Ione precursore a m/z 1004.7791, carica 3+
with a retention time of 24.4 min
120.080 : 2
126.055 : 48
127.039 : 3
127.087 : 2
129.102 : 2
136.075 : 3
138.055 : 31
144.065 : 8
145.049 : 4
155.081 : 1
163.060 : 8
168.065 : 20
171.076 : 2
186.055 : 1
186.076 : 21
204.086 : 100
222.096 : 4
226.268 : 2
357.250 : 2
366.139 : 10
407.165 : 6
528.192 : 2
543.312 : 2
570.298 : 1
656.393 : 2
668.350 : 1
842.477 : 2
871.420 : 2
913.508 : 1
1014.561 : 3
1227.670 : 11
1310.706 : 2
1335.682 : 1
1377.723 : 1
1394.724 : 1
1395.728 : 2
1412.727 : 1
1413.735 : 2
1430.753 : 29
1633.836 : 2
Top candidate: N(HexNAc4Hex6)VTAWLGEPLK
ID confidence: high, 90%
Modified residues: an N-glycan of composition HexNAc4Hex6 on N1
Elemental formula: C125H202N18O66
Monoisotopic mass: 3011.3004 Da
Error: +5.0 ppm
Cleavages seen: 6 of 10
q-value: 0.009
Interpreted peaks: 357.25 [y3]; 543.31 [y5]; 656.39 [y6]; 842.48 [y7]; 913.51 [y8]; 1014.56 [y9]; 871.42 [b8]; 129.10 [y1-H2O]; 668.35 [b6-NH3]; 138.06 [ox HexNAc fragment]; 144.07 [ox HexNAc fragment]; 168.07 [ox HexNAc-2H2O]; 186.08 [ox HexNAc-H2O]; 204.09 [ox HexNAc]; 366.14 [ox HexHexNAc]; 528.19 [ox Hex2HexNAc]; 1227.67 [Y0]; 1430.75 [Y1]; 1633.84 [Y2]

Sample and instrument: Enzymatic digestion was performed using trypsin. Mass spectrometer used: Orbitrap Exploris 480.